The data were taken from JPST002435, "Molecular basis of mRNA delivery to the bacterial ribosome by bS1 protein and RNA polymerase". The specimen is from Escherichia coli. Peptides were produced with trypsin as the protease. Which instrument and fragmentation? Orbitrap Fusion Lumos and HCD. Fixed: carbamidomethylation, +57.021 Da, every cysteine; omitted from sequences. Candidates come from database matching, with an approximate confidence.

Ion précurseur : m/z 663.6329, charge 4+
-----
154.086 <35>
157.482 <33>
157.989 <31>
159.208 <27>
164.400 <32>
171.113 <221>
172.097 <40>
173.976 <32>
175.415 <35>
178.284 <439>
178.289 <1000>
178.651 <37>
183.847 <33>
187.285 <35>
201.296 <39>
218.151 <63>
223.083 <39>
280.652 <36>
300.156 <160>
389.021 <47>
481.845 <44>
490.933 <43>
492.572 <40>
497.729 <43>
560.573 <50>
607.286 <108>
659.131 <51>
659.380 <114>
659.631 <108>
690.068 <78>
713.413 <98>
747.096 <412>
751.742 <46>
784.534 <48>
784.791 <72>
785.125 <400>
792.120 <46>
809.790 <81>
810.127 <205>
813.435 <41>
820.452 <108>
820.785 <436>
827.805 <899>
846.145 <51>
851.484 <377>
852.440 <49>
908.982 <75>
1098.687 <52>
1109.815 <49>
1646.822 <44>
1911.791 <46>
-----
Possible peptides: {"VAELTALRDQIDEVDKALLNLLAK": "90%"}
Mods: none
Matched intensity: 40%
Bond coverage: 8 of 23
Protein's organism: Escherichia coli
Measured neutral mass: 2650.502 Da
Order not fixed by the main ion series: A6-V14, D15-A17, L18-L22, A23-K24
Identified fragments: b2 = 171.113, y2 = 218.151, b3 = 300.156, parent-H2O 4+ = 659.131, parent-NH3 4+ = 659.380, parent-NH3 4+ isotope = 659.631, y19 3+ = 713.413, y20 3+ = 747.096, y7 = 784.534, y21 3+ = 784.791, y22 3+ = 827.805, y23 3+ = 851.484, y10 = 1098.687